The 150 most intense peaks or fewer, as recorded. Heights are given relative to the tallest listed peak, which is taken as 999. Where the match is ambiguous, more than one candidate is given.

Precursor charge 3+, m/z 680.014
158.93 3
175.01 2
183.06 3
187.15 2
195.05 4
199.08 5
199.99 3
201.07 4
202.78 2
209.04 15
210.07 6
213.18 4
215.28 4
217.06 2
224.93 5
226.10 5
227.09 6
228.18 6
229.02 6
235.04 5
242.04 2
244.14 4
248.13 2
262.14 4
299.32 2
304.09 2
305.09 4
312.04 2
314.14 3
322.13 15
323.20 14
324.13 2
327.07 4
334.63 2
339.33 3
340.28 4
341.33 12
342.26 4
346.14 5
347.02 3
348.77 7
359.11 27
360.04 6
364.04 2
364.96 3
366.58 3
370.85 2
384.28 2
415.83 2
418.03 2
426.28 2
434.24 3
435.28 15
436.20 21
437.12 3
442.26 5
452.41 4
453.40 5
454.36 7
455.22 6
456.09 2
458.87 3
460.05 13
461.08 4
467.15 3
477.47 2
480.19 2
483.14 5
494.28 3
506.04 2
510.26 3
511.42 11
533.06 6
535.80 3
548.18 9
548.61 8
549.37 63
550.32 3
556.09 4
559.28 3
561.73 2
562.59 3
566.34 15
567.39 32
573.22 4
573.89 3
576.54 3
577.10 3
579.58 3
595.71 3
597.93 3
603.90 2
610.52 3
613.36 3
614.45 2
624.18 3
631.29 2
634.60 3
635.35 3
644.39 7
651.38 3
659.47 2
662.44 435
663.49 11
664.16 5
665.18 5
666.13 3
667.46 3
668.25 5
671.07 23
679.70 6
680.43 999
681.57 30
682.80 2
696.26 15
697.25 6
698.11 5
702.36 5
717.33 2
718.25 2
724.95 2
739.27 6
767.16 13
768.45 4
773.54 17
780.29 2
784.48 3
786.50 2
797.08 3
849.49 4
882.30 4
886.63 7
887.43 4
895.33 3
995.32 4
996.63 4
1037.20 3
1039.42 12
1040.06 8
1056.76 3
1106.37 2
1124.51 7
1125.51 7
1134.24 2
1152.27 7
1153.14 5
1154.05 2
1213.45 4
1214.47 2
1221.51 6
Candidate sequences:
  DRFGGYAQSGLLAEITPDK	confident
Molecular formula: C90H140N24O30
Calculated monoisotopic mass: 2037.0167 Da
Share of listed intensity explained: 4%
Backbone bonds with an ion: 5 of 18
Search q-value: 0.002
Protein: Maltose/maltodextrin-binding periplasmic protein (malE, P0AEX9)
Position in protein: 91-109
Protein's organism: Escherichia coli
Precursor neutral mass: 2037.020 Da
Peptide ends: one end was not made by the enzyme
Residues whose order the peaks leave open: D1-Y6, Q8-G10, L11-I15, P17-K19
Fragment assignments: 359.11 y3+, 460.05 y4+, 696.26 b6+, 767.16 b7+, 1039.42 b10+, 360.04 y3+ isotope, 461.08 y4+ isotope, 697.25 b6+ isotope

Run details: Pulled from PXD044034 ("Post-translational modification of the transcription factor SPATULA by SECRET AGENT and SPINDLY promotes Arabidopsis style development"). Source organism: Arabidopsis thaliana. Sample conditions: material: inflorescence. Proteins were digested with trypsin. Setup: Orbitrap Fusion, HCD. Low-resolution MS/MS; allow 0.5 m/z on fragment masses.